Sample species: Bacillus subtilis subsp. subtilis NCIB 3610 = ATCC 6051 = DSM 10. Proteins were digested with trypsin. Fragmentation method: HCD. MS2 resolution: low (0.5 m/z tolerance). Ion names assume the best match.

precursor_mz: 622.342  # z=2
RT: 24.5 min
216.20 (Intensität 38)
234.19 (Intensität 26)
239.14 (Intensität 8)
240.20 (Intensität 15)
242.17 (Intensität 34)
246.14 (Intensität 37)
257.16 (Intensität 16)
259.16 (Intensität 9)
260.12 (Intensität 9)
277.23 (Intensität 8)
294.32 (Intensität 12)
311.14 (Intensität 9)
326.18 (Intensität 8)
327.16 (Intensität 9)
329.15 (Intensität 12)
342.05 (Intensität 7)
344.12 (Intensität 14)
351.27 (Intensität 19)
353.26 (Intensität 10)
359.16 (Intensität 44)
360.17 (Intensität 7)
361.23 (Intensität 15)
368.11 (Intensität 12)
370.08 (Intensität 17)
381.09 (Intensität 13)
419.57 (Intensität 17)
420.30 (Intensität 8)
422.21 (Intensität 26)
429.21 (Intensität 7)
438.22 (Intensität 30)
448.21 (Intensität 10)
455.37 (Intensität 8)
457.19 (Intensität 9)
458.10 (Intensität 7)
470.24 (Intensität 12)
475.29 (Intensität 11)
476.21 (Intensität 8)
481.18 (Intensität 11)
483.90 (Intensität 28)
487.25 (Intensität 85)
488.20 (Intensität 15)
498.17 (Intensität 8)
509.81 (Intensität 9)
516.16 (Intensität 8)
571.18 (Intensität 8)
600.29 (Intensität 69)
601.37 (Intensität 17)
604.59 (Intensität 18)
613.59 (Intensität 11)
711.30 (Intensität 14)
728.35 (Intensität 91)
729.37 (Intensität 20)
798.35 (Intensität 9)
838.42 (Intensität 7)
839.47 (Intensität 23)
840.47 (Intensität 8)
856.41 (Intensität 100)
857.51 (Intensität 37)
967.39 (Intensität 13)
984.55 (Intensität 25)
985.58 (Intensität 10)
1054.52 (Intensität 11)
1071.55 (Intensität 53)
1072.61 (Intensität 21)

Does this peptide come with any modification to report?
The answer is no.

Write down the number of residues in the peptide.
11 residues long.

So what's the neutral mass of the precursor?
1242.669 Da; that is (m/z − 1.00728) times 2.

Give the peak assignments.
246.14	y2 +AR
359.16	y3 +L
487.25	y4 +Q
600.29	y5 +I
728.35	y6 +Q
856.41	y7 +Q
429.21	y7++
984.55	y8 +Q
1071.55	y9 +S
516.16	b5
342.05	y3-NH3
470.24	y4-NH3
838.42	y7-H2O
839.47	y7-NH3
1054.52	y9-NH3
370.08	b4-H2O
498.17	b5-H2O
488.20	y4 13C
601.37	y5 13C
729.37	y6 13C
840.47	y7-NH3 13C
857.51	y7 13C
985.58	y8 13C
1072.61	y9 13C

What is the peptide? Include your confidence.
1) TASQQQIQLAR (confidence 99%)

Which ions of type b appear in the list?
b5.

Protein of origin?
Putative NADP-dependent oxidoreductase YfmJ (yfmJ, O34812), residues 2 to 12.